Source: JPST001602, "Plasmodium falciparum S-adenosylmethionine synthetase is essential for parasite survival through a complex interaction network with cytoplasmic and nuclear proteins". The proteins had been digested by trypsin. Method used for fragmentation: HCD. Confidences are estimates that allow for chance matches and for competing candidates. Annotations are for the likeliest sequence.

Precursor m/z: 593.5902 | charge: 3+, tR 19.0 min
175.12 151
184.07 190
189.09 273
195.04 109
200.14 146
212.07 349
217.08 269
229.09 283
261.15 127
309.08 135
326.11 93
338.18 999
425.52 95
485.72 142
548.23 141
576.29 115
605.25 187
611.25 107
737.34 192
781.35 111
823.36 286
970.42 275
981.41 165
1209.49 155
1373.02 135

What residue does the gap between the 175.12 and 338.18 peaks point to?
Here the gap is 163.06, a match for tyrosine (Y) with its residue mass of 163.06.

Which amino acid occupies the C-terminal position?
Arginine, R.

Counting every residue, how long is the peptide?
Number of residues: 14.

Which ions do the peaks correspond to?
y1 175.12; y2 338.18; y5 737.34; y7 981.41; y8^2 548.23; y9 1209.49; y9^2 605.25; b2 229.09; b2-17 212.07; b3-17 326.11

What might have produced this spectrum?
NNNNINNEDHFDYR
ID confidence: confident, 99%

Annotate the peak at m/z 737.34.
The ion y5 accounts for m/z 737.34: the last 5 residues (HFDYR), charge 1+.

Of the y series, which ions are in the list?
y1, y2, y5, y7, y8 and y9.

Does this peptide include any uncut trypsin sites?
Count: 0.